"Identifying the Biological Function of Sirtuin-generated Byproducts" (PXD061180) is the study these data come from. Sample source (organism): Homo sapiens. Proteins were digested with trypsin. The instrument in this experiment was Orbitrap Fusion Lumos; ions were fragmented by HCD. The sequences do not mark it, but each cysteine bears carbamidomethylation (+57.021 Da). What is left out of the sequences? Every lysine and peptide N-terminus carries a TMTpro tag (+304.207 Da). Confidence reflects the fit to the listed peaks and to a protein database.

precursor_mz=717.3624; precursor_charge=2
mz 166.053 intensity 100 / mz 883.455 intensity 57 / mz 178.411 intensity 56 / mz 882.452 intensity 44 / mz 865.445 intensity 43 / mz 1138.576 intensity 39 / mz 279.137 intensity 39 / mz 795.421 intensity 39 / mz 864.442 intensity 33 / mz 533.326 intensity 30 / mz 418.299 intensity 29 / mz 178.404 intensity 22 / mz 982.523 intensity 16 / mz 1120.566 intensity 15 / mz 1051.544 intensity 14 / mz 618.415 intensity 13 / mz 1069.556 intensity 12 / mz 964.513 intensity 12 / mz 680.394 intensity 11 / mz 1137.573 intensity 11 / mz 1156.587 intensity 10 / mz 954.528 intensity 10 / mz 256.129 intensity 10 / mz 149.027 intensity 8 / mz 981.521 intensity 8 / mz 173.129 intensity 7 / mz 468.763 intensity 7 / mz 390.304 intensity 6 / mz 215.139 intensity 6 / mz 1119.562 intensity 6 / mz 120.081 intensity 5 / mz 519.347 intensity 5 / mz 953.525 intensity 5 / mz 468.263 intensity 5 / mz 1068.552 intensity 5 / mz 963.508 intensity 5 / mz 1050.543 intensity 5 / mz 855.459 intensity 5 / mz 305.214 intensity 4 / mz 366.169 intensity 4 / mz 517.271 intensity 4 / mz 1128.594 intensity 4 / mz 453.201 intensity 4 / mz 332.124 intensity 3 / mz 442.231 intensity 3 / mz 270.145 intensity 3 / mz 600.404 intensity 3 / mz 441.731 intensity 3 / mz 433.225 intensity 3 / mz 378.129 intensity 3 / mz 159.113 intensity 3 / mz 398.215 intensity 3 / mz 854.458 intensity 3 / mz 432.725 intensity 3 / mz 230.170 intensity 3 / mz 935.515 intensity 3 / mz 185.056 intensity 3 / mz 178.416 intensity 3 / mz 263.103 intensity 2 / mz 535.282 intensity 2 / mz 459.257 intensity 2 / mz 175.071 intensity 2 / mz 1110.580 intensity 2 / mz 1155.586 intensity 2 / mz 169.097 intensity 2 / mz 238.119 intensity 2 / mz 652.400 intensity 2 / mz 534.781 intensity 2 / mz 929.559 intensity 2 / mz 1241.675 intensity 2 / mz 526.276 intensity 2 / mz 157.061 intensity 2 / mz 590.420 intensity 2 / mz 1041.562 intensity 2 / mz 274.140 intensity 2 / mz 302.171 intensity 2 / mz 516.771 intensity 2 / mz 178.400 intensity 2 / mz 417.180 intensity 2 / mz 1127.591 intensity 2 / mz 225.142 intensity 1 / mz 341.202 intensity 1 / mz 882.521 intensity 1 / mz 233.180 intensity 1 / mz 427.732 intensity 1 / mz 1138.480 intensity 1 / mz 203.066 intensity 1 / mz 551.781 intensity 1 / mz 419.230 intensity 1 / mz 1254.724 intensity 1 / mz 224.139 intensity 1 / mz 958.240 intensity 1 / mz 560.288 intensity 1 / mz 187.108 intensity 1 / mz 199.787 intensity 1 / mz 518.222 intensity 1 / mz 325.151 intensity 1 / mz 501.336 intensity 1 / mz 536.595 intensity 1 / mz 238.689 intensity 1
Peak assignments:
mz,ion
166.053,y1 +M[+15.9949]
279.137,y2 +I
366.169,y3 +S
453.201,y4 +S
418.299,b1 +I
533.326,b2 +D
680.394,b3 +F
795.421,b4 +D
882.452,b5 +S
981.521,b6 +V
1068.552,b7 +S
1155.586,b8 +S
215.139,y2-64
302.171,y3-64
864.442,b5-18
963.508,b6-18
1050.543,b7-18
1137.573,b8-18
390.304,a1
652.400,a3
854.458,a5
953.525,a6
1127.591,a8
157.061,int. SS-18
159.113,int. SV-28
169.097,int. SV-18
175.071,int. SS
185.056,int. DS-18
187.108,int. SV
203.066,int. DS
256.129,int. SVS-18
263.103,int. DF
274.140,int. SVS
378.129,int. DFD
120.081,imm(F)
305.214,intact tag
Potential peptides:
#1 IDFDSVSSIM[+15.9949] - 99%
PTMs: oxidation on M10; Monoisotopic mass: 1432.7080 Da; Matched intensity: 49%; Cleavages seen: 9 of 9; From protein: Eukaryotic translation initiation factor 3 subunit K (EIF3K, Q9UBQ5); Observed mass: 1432.710 Da; Peptide ends: one end was not made by the enzyme; Stretches of unproven order: none